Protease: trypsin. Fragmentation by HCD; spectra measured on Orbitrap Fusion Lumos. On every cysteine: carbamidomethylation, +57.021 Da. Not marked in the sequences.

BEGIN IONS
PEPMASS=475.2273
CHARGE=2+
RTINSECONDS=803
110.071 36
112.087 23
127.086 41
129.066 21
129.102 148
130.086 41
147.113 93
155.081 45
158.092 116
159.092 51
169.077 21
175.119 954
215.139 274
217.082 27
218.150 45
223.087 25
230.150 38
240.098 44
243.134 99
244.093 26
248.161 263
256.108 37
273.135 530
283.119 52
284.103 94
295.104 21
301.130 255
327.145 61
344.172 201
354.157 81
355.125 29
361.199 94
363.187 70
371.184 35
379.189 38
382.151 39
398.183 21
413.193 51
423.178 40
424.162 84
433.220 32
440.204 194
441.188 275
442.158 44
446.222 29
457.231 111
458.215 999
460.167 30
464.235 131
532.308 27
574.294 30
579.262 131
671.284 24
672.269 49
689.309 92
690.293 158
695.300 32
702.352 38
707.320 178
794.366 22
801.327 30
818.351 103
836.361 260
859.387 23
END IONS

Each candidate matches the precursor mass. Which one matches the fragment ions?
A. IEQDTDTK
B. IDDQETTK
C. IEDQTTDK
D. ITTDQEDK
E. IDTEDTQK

Pick A, IEQDTDTK. Compare the matched b and y ions: 8 for A, 3 for B, 6 for C, 3 for D and 2 for E.

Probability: 99%
Peak labels: y1 at 147.113; y2 at 248.161; y3 at 363.187; y4 at 464.235; y5 at 579.262; y6 at 707.320; y7 at 836.361; b2 at 243.134; y1-H2O at 129.102; y1-NH3 at 130.086; y2-H2O at 230.150; y4-H2O at 446.222; y6-H2O at 689.309; y6-NH3 at 690.293; y7-H2O at 818.351; a2 at 215.139; QDTD internal at 460.167